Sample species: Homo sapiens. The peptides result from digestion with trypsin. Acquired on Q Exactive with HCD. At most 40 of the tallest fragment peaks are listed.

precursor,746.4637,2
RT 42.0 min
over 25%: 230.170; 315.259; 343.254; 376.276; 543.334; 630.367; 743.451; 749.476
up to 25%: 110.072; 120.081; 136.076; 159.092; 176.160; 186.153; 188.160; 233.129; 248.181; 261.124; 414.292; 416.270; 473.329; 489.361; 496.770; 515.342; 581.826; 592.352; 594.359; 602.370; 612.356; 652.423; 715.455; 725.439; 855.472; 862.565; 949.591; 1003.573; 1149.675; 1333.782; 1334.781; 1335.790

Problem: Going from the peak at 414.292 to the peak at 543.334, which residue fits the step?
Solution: They sit 129.042 apart, and that matches glutamate (E) (residue mass 129.043).

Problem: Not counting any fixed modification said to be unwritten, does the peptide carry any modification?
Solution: Modified: yes (a TMT 6/10/11-plex tag on the N-terminus and a TMT 6/10/11-plex tag on K9).

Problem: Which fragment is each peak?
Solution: y1 +K[TMT6plex] 376.28; y2 +L 489.36; y3 +Y 652.42; y4 +P 749.48; y5 +I 862.57; y6 +S 949.59; y8 +AE 1149.68; b1 +[TMT6plex]-I 343.25; b2 +A 414.29; b3 +E 543.33; b4 +S 630.37; b5 +I 743.45; b7 +PY 1003.57; b4-H2O 612.36; b5-H2O 725.44; a1 315.26; a3 515.34; a4 602.37; a5 715.46; internal-PY-CO 233.13; internal-PY 261.12; imm. Y 136.08; whole tag 230.17

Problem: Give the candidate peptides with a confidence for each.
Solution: [TMT6plex]-IAESIPYLK[TMT6plex] (very high, 99%)

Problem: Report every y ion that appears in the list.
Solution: y1, y2, y3, y4, y5, y6 and y8.